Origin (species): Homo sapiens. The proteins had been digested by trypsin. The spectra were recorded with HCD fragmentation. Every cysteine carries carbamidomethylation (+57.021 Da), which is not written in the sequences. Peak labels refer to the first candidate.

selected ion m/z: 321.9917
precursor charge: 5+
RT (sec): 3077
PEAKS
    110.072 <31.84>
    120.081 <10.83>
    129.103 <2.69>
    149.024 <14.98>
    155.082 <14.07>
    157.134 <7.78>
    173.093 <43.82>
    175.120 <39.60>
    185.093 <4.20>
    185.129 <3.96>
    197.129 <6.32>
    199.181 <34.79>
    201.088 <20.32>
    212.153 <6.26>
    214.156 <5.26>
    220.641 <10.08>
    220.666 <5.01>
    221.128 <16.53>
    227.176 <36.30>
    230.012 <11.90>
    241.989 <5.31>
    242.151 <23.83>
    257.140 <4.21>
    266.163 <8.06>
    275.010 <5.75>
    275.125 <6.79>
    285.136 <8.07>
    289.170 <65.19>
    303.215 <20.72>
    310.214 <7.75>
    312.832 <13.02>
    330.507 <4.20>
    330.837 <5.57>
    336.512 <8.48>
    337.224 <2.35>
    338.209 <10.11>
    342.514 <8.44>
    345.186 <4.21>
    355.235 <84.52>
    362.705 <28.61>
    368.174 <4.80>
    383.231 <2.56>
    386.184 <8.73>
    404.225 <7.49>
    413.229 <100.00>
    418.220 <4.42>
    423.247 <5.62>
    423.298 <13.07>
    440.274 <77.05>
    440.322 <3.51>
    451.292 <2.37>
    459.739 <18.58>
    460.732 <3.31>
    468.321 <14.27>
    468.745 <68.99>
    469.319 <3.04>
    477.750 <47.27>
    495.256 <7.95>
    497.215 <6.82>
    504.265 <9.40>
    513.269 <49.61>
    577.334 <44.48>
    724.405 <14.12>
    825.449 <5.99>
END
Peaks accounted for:
413.23 y6^2
355.24 b3
440.27 y3
468.75 y7-18^2
289.17 y4^2
513.27 y8^2
477.75 y7^2
577.33 y4
173.09 int(AE-28)
175.12 y1
227.18 b2
199.18 a2
110.07 immonium H
362.71 y5^2
242.15 int(LQ)
303.22 y2
201.09 int(AE)
468.32 b4
724.41 y5
120.08 immonium F
338.21 b3-17
220.64 y3^2
504.27 y8-18^2
386.18 int(TFH)
342.51 y8^3
285.14 int(FH)
266.16 int(HK)
157.13 int(LA-28)
404.23 y6-18^2
275.13 int(HH)
825.45 y6
423.25 y3-17
214.16 int(LQ-28)
368.17 int(TFH-18)
257.14 int(FH-28)
185.13 int(LA)
440.32 a4
451.29 b4-17
337.22 b3-18
Top candidate: ILQLLAETFHHKR (secure)
Calculated mass: 1604.9151 Da; Error: +4.4 ppm; Bond coverage: 11 of 12; Neutral mass: 1604.922 Da